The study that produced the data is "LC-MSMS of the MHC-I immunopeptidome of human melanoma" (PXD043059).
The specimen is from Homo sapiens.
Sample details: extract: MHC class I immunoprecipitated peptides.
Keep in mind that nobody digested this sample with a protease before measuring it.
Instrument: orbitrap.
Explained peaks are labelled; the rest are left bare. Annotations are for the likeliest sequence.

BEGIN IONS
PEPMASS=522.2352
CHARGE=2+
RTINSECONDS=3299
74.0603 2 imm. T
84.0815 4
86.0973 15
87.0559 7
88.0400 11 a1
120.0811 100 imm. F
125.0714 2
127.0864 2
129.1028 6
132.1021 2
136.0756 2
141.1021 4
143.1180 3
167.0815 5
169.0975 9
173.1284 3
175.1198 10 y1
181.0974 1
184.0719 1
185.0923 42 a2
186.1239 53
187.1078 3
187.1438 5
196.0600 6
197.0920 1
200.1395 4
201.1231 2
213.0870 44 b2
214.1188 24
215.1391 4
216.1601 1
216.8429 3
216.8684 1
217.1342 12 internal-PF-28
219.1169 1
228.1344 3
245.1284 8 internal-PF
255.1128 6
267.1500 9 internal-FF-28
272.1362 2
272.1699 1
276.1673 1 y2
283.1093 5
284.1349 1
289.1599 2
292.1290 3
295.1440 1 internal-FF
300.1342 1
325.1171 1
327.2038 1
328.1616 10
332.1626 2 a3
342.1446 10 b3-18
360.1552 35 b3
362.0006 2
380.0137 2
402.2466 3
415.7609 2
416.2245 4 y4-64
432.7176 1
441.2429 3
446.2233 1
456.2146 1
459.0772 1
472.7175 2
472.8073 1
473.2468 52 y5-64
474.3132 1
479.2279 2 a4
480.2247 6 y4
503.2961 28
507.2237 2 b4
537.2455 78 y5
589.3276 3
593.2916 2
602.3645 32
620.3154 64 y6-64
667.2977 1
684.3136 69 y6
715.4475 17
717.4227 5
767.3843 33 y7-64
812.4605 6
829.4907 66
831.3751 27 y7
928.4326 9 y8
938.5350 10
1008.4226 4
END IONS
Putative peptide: DPFFGGM(ox)TR
Match confidence: 99%
Lower-ranked matches: none
PTMs: oxidation on M7 | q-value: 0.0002 | Species: Homo sapiens | Measured neutral mass: 1042.456 Da | Residues whose order the peaks leave open: G6-M7
Likely interfering peptide: NVNLVTINR/2 at m/z 521.80, with b2 = 214.1188, y2 = 289.1599, b3 = 328.1616, y3 = 402.2466, b4 = 441.2429, y4 = 503.2961, y5 = 602.3645, y6 = 715.4475, y7 = 829.4907